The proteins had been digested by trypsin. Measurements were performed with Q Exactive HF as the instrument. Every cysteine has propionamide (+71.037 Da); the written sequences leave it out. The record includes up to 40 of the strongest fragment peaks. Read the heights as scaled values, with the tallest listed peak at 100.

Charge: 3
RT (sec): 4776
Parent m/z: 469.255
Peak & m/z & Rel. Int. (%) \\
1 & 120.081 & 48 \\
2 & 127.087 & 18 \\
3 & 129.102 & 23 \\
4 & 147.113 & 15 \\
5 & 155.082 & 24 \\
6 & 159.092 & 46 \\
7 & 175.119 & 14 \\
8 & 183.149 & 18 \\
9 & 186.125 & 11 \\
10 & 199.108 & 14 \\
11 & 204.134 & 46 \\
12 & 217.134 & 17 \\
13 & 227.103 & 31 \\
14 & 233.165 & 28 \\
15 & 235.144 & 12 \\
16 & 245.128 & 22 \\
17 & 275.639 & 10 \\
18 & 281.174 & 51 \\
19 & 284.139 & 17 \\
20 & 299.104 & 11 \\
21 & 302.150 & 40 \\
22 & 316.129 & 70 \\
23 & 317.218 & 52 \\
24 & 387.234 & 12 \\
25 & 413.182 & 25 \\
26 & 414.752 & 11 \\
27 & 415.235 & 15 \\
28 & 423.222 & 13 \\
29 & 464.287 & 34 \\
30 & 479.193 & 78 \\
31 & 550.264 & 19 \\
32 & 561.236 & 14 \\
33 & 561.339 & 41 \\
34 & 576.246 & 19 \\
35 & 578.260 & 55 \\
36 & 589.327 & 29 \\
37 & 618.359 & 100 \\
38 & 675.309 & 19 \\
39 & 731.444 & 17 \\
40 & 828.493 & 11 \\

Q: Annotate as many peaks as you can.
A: 147.113 -> y1, 204.134 -> y2, 317.218 -> y3, 464.287 -> y4, 561.339 -> y5, 281.174 -> y5(2+), 618.359 -> y6, 731.444 -> y7, 828.493 -> y8, 414.752 -> y8(2+), 316.129 -> b2, 479.193 -> b3, 578.260 -> b4, 675.309 -> b5, 129.102 -> y1-18, 186.125 -> y2-18, 550.264 -> a4, 127.087 -> internal GP-28, 155.082 -> internal GP, 217.134 -> internal PF-28, 245.128 -> internal PF, 302.150 -> internal GPF, 415.235 -> internal LGPF, 120.081 -> imm F, 159.092 -> imm W

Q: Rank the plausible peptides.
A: WEYVPLGPFLGK
How sure: 99%